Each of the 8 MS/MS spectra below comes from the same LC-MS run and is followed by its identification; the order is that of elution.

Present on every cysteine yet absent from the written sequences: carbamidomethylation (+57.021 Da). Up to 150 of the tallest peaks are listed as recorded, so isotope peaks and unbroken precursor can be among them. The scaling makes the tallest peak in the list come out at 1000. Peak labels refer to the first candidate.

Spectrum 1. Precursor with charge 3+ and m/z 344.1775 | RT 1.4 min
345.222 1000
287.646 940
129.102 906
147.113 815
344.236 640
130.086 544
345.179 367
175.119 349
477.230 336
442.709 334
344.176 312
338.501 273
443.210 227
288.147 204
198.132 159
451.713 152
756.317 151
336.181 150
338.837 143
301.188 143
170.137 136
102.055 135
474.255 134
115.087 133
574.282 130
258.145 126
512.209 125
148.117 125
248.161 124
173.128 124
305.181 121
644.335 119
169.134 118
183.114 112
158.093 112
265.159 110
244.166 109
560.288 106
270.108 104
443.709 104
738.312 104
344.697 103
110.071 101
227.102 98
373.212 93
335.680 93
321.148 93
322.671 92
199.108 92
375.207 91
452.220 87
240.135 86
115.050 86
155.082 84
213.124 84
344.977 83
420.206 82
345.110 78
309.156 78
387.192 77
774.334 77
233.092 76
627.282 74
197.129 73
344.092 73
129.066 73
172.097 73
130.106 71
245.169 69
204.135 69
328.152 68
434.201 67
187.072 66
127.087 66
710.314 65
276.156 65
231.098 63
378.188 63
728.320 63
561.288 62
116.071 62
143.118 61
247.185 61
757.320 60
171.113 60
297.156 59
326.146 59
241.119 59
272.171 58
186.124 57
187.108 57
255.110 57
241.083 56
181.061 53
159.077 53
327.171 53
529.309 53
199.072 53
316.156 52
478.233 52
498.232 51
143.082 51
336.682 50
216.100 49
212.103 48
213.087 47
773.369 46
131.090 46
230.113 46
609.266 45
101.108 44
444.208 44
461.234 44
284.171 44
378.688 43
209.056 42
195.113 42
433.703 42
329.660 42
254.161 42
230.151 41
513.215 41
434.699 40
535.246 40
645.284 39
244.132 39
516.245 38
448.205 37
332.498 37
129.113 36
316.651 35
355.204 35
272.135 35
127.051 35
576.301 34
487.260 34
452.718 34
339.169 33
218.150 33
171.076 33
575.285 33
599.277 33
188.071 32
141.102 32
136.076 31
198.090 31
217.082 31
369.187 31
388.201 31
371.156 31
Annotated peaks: 147.113 -> y1 +K | 529.309 -> y4 +PER | 265.159 -> y4++ | 644.335 -> y5 +D | 322.671 -> y5++ | 451.713 -> y7++ +EE | 258.145 -> b2 +KE | 387.192 -> b3 +E | 442.709 -> b7++ | 129.102 -> y1-H2O | 130.086 -> y1-NH3 | 378.188 -> y6-H2O++ | 240.135 -> b2-H2O | 241.119 -> b2-NH3 | 433.703 -> b7-H2O++ | 434.201 -> b7-NH3++ | 101.108 -> a1 | 230.151 -> a2 | 338.501 -> precursor-NH3+++ | 344.176 -> precursor+++ | 498.232 -> int DPER | 102.055 -> immonium E | 129.113 -> immonium R | 130.106 -> y1-H2O iso1 | 131.090 -> y1-NH3 iso1 | 148.117 -> y1 iso1 | 338.837 -> precursor-NH3+++ iso1 | 339.169 -> precursor-NH3+++ iso2 | 378.688 -> y6-H2O++ iso1 | 434.699 -> b7-NH3++ iso1 | 443.210 -> b7++ iso1 | 443.709 -> b7++ iso2 | 444.208 -> b7++ iso3 | 452.220 -> y7++ iso1 | 452.718 -> y7++ iso2
Shortlist:
- KEEDPERK - 98%
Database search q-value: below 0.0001 | Neutral mass: 1029.511 Da

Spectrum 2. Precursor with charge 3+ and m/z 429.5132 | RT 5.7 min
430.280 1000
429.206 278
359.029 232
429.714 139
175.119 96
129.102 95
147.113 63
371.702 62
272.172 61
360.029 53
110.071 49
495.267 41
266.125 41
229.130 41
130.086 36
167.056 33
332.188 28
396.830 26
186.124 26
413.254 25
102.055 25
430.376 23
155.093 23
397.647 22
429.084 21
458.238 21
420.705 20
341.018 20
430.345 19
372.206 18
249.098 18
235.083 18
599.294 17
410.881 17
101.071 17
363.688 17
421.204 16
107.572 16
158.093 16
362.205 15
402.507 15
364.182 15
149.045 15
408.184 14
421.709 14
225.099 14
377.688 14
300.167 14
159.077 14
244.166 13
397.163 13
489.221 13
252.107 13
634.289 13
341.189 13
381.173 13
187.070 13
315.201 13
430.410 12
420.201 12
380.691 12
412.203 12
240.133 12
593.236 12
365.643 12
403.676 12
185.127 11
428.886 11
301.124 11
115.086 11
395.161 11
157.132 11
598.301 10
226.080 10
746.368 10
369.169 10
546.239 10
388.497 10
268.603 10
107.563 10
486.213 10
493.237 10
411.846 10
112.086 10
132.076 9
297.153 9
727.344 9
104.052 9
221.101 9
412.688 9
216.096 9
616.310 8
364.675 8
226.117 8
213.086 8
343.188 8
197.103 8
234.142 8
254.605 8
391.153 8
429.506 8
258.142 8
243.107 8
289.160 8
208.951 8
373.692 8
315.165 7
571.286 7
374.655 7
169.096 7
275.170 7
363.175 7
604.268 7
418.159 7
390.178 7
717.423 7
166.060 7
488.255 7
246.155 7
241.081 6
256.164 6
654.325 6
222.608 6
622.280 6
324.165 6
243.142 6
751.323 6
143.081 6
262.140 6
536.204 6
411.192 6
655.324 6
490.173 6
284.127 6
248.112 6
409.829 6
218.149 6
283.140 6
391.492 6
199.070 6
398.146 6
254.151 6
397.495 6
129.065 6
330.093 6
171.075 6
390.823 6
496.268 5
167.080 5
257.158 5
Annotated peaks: 147.113 -> y1 +K | 275.170 -> y2 +Q | 362.205 -> y3 +S | 493.237 -> y4 +M | 622.280 -> y5 +E | 751.323 -> y6 +E | 252.107 -> b2 +NH | 536.204 -> b4 +M(ox)H | 268.603 -> b4++ | 397.647 -> b6++ +EE | 129.102 -> y1-H2O | 130.086 -> y1-NH3 | 257.158 -> y2-H2O | 258.142 -> y2-NH3 | 604.268 -> y5-H2O | 235.083 -> b2-NH3 | 101.071 -> immonium Q | 102.055 -> immonium E | 104.052 -> immonium M | 110.071 -> immonium H | 398.146 -> b6++ iso1
Shortlist:
- NHM(ox)HEEMSQK - 90%
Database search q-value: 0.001 | Neutral mass: 1285.518 Da

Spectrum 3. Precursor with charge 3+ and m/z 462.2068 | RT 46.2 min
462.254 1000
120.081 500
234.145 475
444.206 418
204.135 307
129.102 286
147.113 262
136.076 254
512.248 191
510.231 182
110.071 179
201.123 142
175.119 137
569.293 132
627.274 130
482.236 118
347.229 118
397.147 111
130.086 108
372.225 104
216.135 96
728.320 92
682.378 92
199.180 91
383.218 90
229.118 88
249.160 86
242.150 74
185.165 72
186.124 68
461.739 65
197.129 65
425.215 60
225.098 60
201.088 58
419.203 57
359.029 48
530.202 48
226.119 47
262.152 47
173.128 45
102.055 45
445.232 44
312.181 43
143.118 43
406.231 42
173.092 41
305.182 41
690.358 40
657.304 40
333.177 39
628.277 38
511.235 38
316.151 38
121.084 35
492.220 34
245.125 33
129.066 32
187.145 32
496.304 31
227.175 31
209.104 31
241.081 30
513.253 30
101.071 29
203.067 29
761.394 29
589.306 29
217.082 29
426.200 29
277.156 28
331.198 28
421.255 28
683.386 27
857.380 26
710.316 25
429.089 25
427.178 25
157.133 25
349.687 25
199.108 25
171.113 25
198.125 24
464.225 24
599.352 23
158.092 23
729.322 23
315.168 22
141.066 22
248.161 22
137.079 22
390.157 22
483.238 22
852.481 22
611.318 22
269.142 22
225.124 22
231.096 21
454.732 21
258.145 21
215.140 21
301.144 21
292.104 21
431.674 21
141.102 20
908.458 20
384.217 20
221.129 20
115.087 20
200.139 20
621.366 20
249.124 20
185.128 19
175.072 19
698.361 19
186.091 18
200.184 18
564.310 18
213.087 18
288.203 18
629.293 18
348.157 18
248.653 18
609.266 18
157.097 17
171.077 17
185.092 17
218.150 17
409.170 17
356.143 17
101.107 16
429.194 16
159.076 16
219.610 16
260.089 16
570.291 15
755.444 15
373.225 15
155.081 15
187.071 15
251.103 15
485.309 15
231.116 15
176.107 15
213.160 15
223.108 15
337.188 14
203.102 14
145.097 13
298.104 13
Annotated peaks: 175.119 -> y1 +R | 262.152 -> y2 +S | 425.215 -> y3 +Y | 512.248 -> y4 +S | 627.274 -> y5 +D | 728.320 -> y6 +T | 225.098 -> b2 +HS | 397.147 -> b4 +DG | 510.231 -> b5 +I | 657.304 -> b6 +F | 158.092 -> y1-NH3 | 245.125 -> y2-NH3 | 609.266 -> y5-H2O | 710.316 -> y6-H2O | 857.380 -> y7-H2O | 429.194 -> y7-H2O++ | 492.220 -> b5-H2O | 482.236 -> a5 | 260.089 -> int SDG | 110.071 -> immonium H | 120.081 -> immonium F | 136.076 -> immonium Y | 121.084 -> immonium F iso1 | 137.079 -> immonium Y iso1 | 483.238 -> a5 iso1 | 511.235 -> b5 iso1 | 513.253 -> y4 iso1 | 628.277 -> y5 iso1 | 729.322 -> y6 iso1
Shortlist:
- HSDGIFTDSYSR - 90%
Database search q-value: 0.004 | Neutral mass: 1383.599 Da
Another precursor seems to contribute: YLAEFATGNDRK (3+, m/z 462.23): 147.113 -> y1 | 277.156 -> b2 | 589.306 -> y5 | 690.358 -> y6 | 761.394 -> y7 | 908.458 -> y8

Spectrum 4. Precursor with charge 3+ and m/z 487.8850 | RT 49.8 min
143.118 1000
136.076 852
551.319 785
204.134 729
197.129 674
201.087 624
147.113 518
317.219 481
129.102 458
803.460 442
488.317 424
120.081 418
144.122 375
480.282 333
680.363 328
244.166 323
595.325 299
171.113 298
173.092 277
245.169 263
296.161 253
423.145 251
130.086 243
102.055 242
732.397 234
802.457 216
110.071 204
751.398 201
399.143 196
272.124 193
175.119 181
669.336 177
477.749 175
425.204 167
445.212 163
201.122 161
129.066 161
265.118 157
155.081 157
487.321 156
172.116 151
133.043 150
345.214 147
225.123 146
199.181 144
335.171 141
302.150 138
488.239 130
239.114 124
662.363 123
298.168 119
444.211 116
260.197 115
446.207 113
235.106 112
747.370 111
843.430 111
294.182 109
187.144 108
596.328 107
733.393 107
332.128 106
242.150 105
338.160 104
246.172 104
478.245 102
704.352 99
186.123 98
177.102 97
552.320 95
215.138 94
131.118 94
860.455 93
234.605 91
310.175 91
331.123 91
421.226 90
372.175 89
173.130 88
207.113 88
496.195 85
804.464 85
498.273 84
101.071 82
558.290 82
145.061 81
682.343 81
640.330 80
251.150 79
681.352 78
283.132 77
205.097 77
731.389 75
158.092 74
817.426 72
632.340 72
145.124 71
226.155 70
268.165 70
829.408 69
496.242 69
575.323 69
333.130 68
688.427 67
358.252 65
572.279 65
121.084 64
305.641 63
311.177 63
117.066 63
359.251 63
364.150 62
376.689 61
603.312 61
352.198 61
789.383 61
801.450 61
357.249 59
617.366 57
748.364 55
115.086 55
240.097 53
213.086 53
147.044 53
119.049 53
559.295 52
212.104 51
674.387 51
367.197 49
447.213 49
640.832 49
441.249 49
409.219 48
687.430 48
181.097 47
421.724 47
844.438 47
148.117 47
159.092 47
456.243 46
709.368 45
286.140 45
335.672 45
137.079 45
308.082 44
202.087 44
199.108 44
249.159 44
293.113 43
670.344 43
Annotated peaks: 147.113 -> y1 +K | 294.182 -> y2 +F | 441.249 -> y3 +F | 498.273 -> y4 +G | 595.325 -> y5 +P | 298.168 -> y5++ | 709.368 -> y6 +N | 239.114 -> b2 +TH | 399.143 -> b3 +C | 496.195 -> b4 +P | 129.102 -> y1-H2O | 130.086 -> y1-NH3 | 110.071 -> immonium H | 120.081 -> immonium F | 133.043 -> immonium C(cam) | 121.084 -> immonium F iso1 | 148.117 -> y1 iso1 | 596.328 -> y5 iso1
Shortlist:
- THCPPCNPGFFK - 90%
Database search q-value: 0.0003 | Neutral mass: 1460.633 Da

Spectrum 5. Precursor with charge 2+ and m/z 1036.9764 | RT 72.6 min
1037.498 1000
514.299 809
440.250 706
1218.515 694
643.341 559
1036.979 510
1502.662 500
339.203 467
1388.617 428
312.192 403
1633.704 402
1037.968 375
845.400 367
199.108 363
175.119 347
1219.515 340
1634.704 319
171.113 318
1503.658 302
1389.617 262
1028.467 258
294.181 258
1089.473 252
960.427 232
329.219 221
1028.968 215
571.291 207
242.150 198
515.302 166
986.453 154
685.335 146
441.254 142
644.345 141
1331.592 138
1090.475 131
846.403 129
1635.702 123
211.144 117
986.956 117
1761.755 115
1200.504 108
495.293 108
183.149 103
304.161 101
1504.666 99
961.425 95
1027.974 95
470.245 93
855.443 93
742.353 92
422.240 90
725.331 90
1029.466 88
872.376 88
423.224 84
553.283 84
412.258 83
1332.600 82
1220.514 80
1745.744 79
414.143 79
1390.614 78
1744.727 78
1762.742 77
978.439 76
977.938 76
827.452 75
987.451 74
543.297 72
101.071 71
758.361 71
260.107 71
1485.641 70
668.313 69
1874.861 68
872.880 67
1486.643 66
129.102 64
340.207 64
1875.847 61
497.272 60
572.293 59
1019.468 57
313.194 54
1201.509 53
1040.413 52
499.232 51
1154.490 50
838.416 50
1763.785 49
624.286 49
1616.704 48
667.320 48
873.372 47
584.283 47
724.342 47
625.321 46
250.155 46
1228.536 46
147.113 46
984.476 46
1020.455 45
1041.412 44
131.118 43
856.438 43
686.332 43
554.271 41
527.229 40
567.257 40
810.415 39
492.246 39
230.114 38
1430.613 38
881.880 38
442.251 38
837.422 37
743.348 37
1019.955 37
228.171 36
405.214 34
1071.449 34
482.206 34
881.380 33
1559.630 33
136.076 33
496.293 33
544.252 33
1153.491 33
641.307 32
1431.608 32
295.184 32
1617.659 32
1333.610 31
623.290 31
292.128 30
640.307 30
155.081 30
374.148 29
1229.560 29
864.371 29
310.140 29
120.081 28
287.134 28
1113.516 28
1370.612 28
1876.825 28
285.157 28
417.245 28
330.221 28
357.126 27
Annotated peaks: 175.119 -> y1 +R | 304.161 -> y2 +E | 417.245 -> y3 +L | 514.299 -> y4 +P | 643.341 -> y5 +E | 758.361 -> y6 +D | 845.400 -> y7 +S | 960.427 -> y8 +D | 1089.473 -> y9 +E | 1218.515 -> y10 +E | 1331.592 -> y11 +I | 1388.617 -> y12 +G | 1502.662 -> y13 +N | 1633.704 -> y14 +M | 1761.755 -> y15 +Q | 881.380 -> y15++ | 1874.861 -> y16 +L | 986.453 -> y17++ +P | 199.108 -> b2 +TP | 312.192 -> b3 +L | 440.250 -> b4 +Q | 571.291 -> b5 +M | 685.335 -> b6 +N | 742.353 -> b7 +G | 855.443 -> b8 +I | 984.476 -> b9 +E | 1113.516 -> b10 +E | 1430.613 -> b13 +DSD | 287.134 -> y2-NH3 | 497.272 -> y4-NH3 | 1071.449 -> y9-H2O | 1200.504 -> y10-H2O | 1370.612 -> y12-H2O | 1485.641 -> y13-NH3 | 1744.727 -> y15-NH3 | 872.376 -> y15-H2O++ | 977.938 -> y17-NH3++ | 294.181 -> b3-H2O | 422.240 -> b4-H2O | 423.224 -> b4-NH3 | 553.283 -> b5-H2O | 554.271 -> b5-NH3 | 667.320 -> b6-H2O | 668.313 -> b6-NH3 | 724.342 -> b7-H2O | 725.331 -> b7-NH3 | 837.422 -> b8-H2O | 838.416 -> b8-NH3 | 171.113 -> a2 | 412.258 -> a4 | 543.297 -> a5 | 1027.974 -> precursor-H2O++ | 1028.467 -> precursor-NH3++ | 1036.979 -> precursor++ | 183.149 -> int PL-CO | 211.144 -> int PL | 242.150 -> int LQ | 260.107 -> int QM | 285.157 -> int NGI | 339.203 -> int PLQ | 374.148 -> int QMN | 470.245 -> int PLQM | 584.283 -> int PLQMN | 641.307 -> int PLQMNG | 101.071 -> immonium Q | 295.184 -> b3-H2O iso1 | 313.194 -> b3 iso1 | 340.207 -> int PLQ iso1 | 441.254 -> b4 iso1 | 515.302 -> y4 iso1 | 572.293 -> b5 iso1 | 644.345 -> y5 iso1 | 686.332 -> b6 iso1 | 846.403 -> y7 iso1 | 872.880 -> y15-H2O++ iso1 | 881.880 -> y15++ iso1 | 961.425 -> y8 iso1 | 978.439 -> y17-NH3++ iso1 | 986.956 -> y17++ iso1 | 987.451 -> y17++ iso2 | 1028.968 -> precursor-NH3++ iso1 | 1029.466 -> precursor-NH3++ iso2 | 1090.475 -> y9 iso1 | 1201.509 -> y10-H2O iso1 | 1219.515 -> y10 iso1 | 1220.514 -> y10 iso2 | 1332.600 -> y11 iso1 | 1333.610 -> y11 iso2 | 1389.617 -> y12 iso1 | 1390.614 -> y12 iso2 | 1431.608 -> b13 iso1 | 1486.643 -> y13-NH3 iso1 | 1503.658 -> y13 iso1 | 1504.666 -> y13 iso2 | 1634.704 -> y14 iso1 | 1635.702 -> y14 iso2 | 1745.744 -> y15-NH3 iso1
Shortlist:
- TPLQMNGIEEDSDEPLER - 99%
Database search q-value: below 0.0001 | Neutral mass: 2071.938 Da

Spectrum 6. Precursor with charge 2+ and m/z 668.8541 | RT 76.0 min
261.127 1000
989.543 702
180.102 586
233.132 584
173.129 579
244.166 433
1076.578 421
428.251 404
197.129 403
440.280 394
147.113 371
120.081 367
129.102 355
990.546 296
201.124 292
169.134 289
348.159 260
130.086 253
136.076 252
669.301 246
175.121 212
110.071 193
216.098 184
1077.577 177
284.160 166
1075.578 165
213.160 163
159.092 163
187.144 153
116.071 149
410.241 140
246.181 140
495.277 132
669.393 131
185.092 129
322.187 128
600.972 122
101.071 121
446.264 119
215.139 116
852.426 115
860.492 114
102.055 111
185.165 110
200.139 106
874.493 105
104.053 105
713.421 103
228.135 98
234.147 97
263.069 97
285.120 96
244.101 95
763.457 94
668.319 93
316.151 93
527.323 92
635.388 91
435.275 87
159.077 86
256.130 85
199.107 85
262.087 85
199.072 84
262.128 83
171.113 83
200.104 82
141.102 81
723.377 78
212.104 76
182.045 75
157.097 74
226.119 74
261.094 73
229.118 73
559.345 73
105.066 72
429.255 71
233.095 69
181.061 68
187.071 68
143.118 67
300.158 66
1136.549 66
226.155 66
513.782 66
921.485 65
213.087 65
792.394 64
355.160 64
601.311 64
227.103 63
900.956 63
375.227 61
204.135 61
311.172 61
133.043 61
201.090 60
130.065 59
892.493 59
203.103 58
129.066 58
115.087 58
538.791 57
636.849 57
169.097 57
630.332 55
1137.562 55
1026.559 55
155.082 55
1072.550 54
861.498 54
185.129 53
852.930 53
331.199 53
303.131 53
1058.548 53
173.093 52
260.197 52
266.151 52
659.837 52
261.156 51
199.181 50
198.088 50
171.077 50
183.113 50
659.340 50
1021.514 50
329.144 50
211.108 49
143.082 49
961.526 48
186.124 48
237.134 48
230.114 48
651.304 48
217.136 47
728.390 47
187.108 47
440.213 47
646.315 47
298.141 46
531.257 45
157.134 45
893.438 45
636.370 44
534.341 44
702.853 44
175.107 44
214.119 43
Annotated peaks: 175.121 -> y1 +R | 322.187 -> y2 +F | 435.275 -> y3 +I | 534.341 -> y4 +V | 635.388 -> y5 +T | 763.457 -> y6 +Q | 892.493 -> y7 +E | 989.543 -> y8 +P | 495.277 -> y8++ | 1076.578 -> y9 +S | 538.791 -> y9++ | 261.127 -> b2 +M(ox)L | 348.159 -> b3 +S | 874.493 -> y7-H2O | 197.129 -> b2-CH4SO | 284.160 -> b3-CH4SO | 233.132 -> a2 | 636.849 -> precursor-CH4SO++ | 659.837 -> precursor-H2O++ | 355.160 -> int PEQ | 101.071 -> immonium Q | 102.055 -> immonium E | 104.053 -> immonium M | 120.081 -> immonium F | 262.128 -> b2 iso1 | 990.546 -> y8 iso1 | 1077.577 -> y9 iso1
Shortlist:
- M(ox)LSPEQTVIFR - 99%
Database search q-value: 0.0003 | Neutral mass: 1335.694 Da

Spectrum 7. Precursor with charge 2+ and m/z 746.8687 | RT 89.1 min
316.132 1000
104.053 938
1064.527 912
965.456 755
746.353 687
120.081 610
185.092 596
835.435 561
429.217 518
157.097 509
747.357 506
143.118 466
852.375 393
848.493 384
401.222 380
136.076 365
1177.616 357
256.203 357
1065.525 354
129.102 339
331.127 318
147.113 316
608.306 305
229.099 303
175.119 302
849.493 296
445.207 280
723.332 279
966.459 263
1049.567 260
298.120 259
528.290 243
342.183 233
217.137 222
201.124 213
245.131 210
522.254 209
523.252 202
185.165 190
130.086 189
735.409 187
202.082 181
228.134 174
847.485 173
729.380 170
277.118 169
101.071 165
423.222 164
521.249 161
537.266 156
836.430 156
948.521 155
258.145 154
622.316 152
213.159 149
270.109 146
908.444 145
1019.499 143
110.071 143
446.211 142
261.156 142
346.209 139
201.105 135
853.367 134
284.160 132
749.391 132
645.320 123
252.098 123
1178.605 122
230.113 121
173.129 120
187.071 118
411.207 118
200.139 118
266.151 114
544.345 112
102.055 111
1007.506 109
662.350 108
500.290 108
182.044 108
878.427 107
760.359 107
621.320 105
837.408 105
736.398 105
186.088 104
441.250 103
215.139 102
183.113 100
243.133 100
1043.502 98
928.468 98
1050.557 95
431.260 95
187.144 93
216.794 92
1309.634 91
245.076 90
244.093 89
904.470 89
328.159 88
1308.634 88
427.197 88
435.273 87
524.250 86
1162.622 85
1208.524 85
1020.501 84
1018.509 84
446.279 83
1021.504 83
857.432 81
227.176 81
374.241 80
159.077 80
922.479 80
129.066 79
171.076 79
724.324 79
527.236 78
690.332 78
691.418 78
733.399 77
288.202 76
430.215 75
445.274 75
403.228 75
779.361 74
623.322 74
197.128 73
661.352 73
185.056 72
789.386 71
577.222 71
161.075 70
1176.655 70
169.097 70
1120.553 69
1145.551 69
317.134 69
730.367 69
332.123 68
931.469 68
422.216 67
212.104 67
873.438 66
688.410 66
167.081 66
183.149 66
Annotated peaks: 175.119 -> y1 +R | 288.202 -> y2 +L | 847.485 -> y7 | 1007.506 -> y8 +C | 1064.527 -> y9 +G | 1177.616 -> y10 +L | 229.099 -> b1 +(ac)-W | 316.132 -> b2 +S | 429.217 -> b3 +L | 500.290 -> y4-CH4SO | 298.120 -> b2-H2O | 411.207 -> b3-H2O | 201.105 -> a1 | 401.222 -> a3 | 258.145 -> int SLG | 102.055 -> immonium E | 104.053 -> immonium M | 317.134 -> b2 iso1 | 1065.525 -> y9 iso1
Shortlist:
- (ac)-WSLGCILGEM(ox)LR - 99%
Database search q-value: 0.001 | Neutral mass: 1491.723 Da

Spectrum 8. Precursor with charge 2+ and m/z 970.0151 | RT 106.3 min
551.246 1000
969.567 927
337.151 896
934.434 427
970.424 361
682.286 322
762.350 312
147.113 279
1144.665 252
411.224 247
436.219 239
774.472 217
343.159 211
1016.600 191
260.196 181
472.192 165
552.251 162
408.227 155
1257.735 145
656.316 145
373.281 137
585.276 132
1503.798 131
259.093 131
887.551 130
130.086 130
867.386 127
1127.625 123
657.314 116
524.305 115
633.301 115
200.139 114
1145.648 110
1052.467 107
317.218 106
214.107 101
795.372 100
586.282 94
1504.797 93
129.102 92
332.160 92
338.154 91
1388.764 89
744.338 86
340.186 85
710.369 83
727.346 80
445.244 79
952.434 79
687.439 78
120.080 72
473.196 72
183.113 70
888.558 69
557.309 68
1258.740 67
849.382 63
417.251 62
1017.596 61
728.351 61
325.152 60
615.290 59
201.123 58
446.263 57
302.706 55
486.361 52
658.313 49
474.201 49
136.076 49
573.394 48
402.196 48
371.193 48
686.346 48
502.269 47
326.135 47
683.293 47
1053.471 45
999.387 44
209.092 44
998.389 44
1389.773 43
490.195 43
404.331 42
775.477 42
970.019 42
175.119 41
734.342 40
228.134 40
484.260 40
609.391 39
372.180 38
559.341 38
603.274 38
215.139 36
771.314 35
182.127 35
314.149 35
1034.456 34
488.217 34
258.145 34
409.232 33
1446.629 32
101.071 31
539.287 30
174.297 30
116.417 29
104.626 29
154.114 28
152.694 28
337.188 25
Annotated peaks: 147.113 -> y1 +K | 260.196 -> y2 +I | 373.281 -> y3 +L | 486.361 -> y4 +L | 573.394 -> y5 +S | 687.439 -> y6 +N | 774.472 -> y7 +S | 887.551 -> y8 +I | 1016.600 -> y9 +E | 1144.665 -> y10 +Q | 1257.735 -> y11 +L | 1503.798 -> y13 +DM | 209.092 -> b2 +(pyro)-QP | 337.151 -> b3 +Q | 436.219 -> b4 +V | 551.246 -> b5 +D | 682.286 -> b6 +M | 795.372 -> b7 +L | 1052.467 -> b9 +QE | 129.102 -> y1-H2O | 130.086 -> y1-NH3 | 1127.625 -> y10-NH3 | 1034.456 -> b9-H2O | 408.227 -> a4 | 970.019 -> precursor++ | 183.113 -> int IS-H2O | 200.139 -> int QV-CO | 201.123 -> int IS | 228.134 -> int QV | 343.159 -> int QVD | 371.193 -> int LQE | 402.196 -> int ISNS | 474.201 -> int QVDM | 488.217 -> int DMLQ | 101.071 -> immonium Q | 338.154 -> b3 iso1 | 409.232 -> a4 iso1 | 552.251 -> b5 iso1 | 683.293 -> b6 iso1 | 775.477 -> y7 iso1 | 888.558 -> y8 iso1 | 1017.596 -> y9 iso1 | 1053.471 -> b9 iso1 | 1258.740 -> y11 iso1 | 1504.797 -> y13 iso1
Shortlist:
- (pyro)-QPQVDMLQEISNSLLIK - 99%
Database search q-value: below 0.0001 | Neutral mass: 1938.016 Da

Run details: The study's record names Homo sapiens and Mus musculus. Sample conditions: material: pancreatic islets. The peptides come from proteins digested with trypsin. Acquired on Q Exactive with HCD.